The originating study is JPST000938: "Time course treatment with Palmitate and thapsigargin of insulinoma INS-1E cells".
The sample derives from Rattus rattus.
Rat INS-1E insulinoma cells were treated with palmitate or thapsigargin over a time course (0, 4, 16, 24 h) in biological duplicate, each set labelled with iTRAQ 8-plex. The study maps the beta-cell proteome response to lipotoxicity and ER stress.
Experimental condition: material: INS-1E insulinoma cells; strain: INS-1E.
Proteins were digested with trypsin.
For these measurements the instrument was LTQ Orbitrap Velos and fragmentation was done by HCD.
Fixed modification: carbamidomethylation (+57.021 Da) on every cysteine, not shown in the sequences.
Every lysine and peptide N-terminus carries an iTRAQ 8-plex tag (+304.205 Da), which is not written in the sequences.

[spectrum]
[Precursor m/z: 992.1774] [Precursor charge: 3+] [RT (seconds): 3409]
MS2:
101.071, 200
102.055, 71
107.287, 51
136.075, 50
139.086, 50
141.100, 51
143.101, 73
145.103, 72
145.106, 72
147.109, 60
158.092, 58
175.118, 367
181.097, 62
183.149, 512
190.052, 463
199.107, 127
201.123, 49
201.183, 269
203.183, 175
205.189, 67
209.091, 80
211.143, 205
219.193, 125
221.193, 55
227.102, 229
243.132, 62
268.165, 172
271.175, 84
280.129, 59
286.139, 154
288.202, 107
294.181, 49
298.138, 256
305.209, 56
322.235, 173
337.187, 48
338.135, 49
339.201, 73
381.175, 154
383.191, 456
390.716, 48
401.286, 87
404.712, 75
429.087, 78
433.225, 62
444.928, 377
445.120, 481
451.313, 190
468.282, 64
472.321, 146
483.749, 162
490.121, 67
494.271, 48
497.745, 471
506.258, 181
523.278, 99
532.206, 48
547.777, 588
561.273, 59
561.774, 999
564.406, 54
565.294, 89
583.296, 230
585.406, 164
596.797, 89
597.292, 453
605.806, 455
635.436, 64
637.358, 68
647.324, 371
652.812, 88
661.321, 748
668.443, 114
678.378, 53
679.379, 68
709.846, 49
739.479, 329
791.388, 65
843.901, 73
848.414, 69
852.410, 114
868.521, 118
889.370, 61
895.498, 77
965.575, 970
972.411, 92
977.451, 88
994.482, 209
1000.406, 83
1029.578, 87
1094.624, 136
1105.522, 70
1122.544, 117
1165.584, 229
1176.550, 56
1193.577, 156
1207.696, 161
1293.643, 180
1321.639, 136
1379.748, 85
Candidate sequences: {"W(diox)REGEQAQPLGDLEPEAM(ox)LAILR": 0.80, "W(diox)REGEQAQPLGDLEP(ox)EAMLAILR": 0.10}
Localization is not certain.
Neutral mass: 2973.510 Da
Annotation, taking the likeliest candidate: {"175.118": "y1+", "288.202": "y2+", "401.286": "y3+", "472.321": "y4+", "585.406": "y5+", "1029.578": "y9+", "523.278": "b1+", "679.379": "b2+", "404.712": "b3++", "433.225": "b4++", "994.482": "b5+", "497.745": "b5++", "1122.544": "b6+", "561.774": "b6++", "1193.577": "b7+", "597.292": "b7++", "1321.639": "b8+", "661.321": "b8++", "709.846": "b9++", "852.410": "b12++", "158.092": "y1-NH3+", "271.175": "y2-NH3+", "668.443": "y6-CH4SO+", "739.479": "y7-CH4SO+", "868.521": "y8-CH4SO+", "965.575": "y9-CH4SO+", "1094.624": "y10-CH4SO+", "1207.696": "y11-CH4SO+", "1379.748": "y13-CH4SO+", "791.388": "b3-NH3+", "848.414": "b4-NH3+", "977.451": "b5-NH3+", "1105.522": "b6-NH3+", "1176.550": "b7-NH3+", "652.812": "b8-NH3++", "843.901": "b12-NH3++", "1165.584": "a7+", "1293.643": "a8+", "268.165": "internal PLG", "280.129": "internal PEA-H2O", "286.139": "internal LGD", "298.138": "internal PEA", "339.201": "internal QPL", "383.191": "internal PLGD", "101.071": "imm(Q)", "102.055": "imm(E)", "305.209": "intact tag"}